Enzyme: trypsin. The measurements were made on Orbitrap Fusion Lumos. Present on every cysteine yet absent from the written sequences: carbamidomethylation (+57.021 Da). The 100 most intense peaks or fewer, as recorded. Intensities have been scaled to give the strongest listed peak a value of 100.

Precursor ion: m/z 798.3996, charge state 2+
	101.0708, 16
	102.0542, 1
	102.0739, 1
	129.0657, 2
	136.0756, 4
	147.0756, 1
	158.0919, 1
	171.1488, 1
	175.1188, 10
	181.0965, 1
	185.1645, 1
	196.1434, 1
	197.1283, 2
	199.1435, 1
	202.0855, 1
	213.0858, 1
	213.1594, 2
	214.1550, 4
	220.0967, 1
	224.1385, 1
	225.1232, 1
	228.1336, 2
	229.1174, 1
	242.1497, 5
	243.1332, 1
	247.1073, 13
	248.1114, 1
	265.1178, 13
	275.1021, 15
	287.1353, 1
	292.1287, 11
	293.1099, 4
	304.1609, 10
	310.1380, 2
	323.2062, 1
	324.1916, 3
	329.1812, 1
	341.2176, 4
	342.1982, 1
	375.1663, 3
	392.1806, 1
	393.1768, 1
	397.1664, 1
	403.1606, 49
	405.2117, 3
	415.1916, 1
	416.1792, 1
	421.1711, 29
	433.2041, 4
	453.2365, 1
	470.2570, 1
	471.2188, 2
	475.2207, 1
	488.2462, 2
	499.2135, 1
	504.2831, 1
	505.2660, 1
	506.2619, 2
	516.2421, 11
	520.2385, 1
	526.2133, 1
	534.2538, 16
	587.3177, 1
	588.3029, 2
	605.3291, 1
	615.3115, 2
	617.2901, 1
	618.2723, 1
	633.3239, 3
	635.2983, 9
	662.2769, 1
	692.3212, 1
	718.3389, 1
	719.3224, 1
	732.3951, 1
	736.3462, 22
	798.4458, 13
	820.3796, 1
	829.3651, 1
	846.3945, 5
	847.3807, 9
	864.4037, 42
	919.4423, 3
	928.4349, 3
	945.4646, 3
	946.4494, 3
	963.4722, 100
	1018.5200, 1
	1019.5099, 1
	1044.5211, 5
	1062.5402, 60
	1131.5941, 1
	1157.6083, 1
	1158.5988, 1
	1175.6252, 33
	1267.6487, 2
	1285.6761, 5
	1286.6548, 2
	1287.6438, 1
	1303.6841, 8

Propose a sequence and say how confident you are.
{"EYQLVVQTTTEER": "firm, 99%"}

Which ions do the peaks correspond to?
101.0708 = Imm-Q | 102.0542 = a1 | 102.0739 = Imm-Q 13C | 136.0756 = Imm-Y | 158.0919 = y1-NH3 | 171.1488 = int VV-CO | 175.1188 = y1 | 185.1645 = int LV-CO | 199.1435 = int VV | 213.1594 = int LV | 214.1550 = int QL-CO | 228.1336 = int VQ | 242.1497 = int QL | 265.1178 = a2 | 275.1021 = b2-H2O | 287.1353 = y2-NH3 | 292.1287 = int YQ | 293.1099 = b2 | 304.1609 = y2 | 329.1812 = int VQT | 341.2176 = int QLV | 393.1768 = a3 | 403.1606 = b3-H2O | 405.2117 = int YQL | 415.1916 = y3-H2O | 416.1792 = y3-NH3 | 421.1711 = b3 | 433.2041 = y3 | 504.2831 = int YQLV | 506.2619 = a4 | 516.2421 = b4-H2O | 534.2538 = b4 | 605.3291 = a5 | 615.3115 = b5-H2O | 617.2901 = y5-H2O | 618.2723 = y5-NH3 | 633.3239 = b5 | 635.2983 = y5 | 718.3389 = y6-H2O | 719.3224 = y6-NH3 | 732.3951 = b6 | 736.3462 = y6 | 846.3945 = y7-H2O | 847.3807 = y7-NH3 | 864.4037 = y7 | 945.4646 = y8-H2O | 946.4494 = y8-NH3 | 963.4722 = y8 | 1062.5402 = b9 | 1157.6083 = y10-H2O | 1175.6252 = y10 | 1285.6761 = y11-H2O | 1286.6548 = y11-NH3 | 1303.6841 = y11